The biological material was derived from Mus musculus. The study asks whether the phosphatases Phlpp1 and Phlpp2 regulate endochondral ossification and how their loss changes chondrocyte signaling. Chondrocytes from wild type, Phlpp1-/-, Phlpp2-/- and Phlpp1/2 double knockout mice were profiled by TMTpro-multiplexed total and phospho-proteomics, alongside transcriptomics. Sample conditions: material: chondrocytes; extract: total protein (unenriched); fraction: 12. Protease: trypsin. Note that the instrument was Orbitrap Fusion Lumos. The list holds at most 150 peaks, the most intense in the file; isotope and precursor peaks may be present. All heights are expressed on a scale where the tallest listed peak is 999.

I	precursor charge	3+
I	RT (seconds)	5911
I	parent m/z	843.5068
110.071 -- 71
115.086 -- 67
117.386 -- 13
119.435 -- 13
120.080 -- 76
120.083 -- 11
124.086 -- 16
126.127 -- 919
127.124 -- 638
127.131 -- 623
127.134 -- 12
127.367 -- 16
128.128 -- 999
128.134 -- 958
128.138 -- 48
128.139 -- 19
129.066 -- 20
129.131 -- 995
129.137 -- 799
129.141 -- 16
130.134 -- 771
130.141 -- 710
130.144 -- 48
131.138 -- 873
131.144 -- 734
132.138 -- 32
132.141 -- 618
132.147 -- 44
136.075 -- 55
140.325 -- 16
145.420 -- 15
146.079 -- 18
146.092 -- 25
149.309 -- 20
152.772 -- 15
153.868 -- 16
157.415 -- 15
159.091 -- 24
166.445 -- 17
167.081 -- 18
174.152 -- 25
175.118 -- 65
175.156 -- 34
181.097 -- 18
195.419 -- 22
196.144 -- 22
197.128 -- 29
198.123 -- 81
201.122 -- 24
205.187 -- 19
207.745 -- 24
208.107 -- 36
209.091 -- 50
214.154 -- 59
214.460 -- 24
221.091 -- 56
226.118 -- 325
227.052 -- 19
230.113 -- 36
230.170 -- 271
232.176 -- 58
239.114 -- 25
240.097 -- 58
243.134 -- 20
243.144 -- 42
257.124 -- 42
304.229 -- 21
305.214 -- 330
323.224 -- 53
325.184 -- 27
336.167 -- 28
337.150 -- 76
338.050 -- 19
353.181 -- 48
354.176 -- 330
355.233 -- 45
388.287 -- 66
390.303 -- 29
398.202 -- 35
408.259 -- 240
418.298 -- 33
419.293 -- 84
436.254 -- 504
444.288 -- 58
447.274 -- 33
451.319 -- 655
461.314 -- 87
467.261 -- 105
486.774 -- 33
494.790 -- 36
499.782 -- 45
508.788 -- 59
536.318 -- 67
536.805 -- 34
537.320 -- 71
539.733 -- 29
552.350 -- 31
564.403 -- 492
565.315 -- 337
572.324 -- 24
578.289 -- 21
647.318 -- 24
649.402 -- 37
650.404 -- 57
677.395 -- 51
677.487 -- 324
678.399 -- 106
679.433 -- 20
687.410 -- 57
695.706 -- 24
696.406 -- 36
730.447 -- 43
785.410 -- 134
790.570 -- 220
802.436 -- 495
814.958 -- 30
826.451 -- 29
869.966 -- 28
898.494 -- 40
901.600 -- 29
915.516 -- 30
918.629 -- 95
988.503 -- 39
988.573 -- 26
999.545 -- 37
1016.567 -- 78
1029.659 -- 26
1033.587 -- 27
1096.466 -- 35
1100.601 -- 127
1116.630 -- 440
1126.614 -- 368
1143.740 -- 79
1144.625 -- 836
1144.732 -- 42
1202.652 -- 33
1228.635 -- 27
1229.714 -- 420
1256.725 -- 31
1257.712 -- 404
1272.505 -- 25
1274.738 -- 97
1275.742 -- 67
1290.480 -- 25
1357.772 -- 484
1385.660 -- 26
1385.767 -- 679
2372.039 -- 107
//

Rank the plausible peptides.
(tmtpro)-RPEDITQIQPQQLLLK(tmtpro) (almost certain)

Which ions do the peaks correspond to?
y1 451.319, y2 564.403, y3 677.487, y4 790.570, y5 918.629, y7 1143.740, b1 461.314, b3 687.410, b4 802.436, b5 915.516, b6 1016.567, b6^2 508.788, b7 1144.625, b8 1257.712, b9 1385.767, b12^2 869.966, y5-NH3 901.600, y6-NH3 1029.659, b4-NH3 785.410, b5-NH3 898.494, b6-NH3 999.545, b6-H2O^2 499.782, b7-H2O 1126.614, a6 988.573, a7 1116.630, a8 1229.714, a9 1357.772, internal-QP-CO 198.123, internal-QP 226.118, internal-TQ 230.113, internal-QQ 257.124, internal-QPQ 354.176, internal-QLL 355.233, internal-QIQP 467.261, whole tag 305.214, tag reporter 126.127, tag reporter 127.124, tag reporter 127.131, tag reporter 127.134, tag reporter 128.128, tag reporter 128.134, tag reporter 128.138, tag reporter 128.139, tag reporter 129.131, tag reporter 129.137, tag reporter 129.141, tag reporter 130.134, tag reporter 130.141, tag reporter 130.144, tag reporter 131.138, tag reporter 131.144, tag reporter 132.138, tag reporter 132.141, tag reporter 132.147